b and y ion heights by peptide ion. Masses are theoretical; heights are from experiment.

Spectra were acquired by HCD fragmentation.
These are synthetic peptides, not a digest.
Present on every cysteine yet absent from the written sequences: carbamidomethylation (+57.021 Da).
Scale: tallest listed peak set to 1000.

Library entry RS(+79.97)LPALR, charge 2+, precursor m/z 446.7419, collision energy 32
• pico 175.119 intens. 1000 = y(1)
• pico 228.650 intens. 40 = y(4)²⁺
• pico 288.203 intens. 60 = y(2)
• pico 324.107 intens. 180 = b(2)
• pico 359.240 intens. 40 = y(3)
• pico 456.293 intens. 550 = y(4)
• pico 569.377 intens. 440 = y(5)
• pico 605.281 intens. 220 = b(5)
• pico 718.365 intens. 90 = b(6)

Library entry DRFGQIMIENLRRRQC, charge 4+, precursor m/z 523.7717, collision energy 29
• pico 179.048 intens. 667 = y(1)
• pico 459.240 intens. 167 = y(10)³⁺
• pico 496.934 intens. 167 = y(11)³⁺
• pico 566.294 intens. 167 = y(8)²⁺
• pico 604.284 intens. 667 = b(5)
• pico 622.836 intens. 1000 = y(9)²⁺
• pico 688.356 intens. 833 = y(10)²⁺
• pico 717.368 intens. 333 = b(6)
• pico 744.898 intens. 167 = y(11)²⁺

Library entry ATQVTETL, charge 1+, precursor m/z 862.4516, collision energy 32
• pico 132.102 intens. 34 = y(1)
• pico 173.092 intens. 102 = b(2)
• pico 233.150 intens. 239 = y(2)
• pico 301.151 intens. 1000 = b(3)
• pico 400.219 intens. 443 = b(4)
• pico 463.240 intens. 45 = y(4)
• pico 501.267 intens. 284 = b(5)
• pico 630.309 intens. 80 = b(6)
• pico 731.357 intens. 68 = b(7)

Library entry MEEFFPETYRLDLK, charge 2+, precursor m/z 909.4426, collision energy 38
• pico 147.113 intens. 120 = y(1)
• pico 260.197 intens. 170 = y(2)
• pico 261.090 intens. 930 = b(2)
• pico 375.224 intens. 20 = y(3)
• pico 390.133 intens. 730 = b(3)
• pico 488.308 intens. 20 = y(4)
• pico 537.201 intens. 70 = b(4)
• pico 567.811 intens. 60 = y(9)²⁺
• pico 644.409 intens. 30 = y(5)
• pico 807.472 intens. 50 = y(6)
• pico 908.520 intens. 150 = y(7)
• pico 1037.563 intens. 80 = y(8)
• pico 1134.615 intens. 1000 = y(9)
• pico 1281.684 intens. 190 = y(10)
• pico 1428.752 intens. 70 = y(11)
• pico 1557.795 intens. 30 = y(12)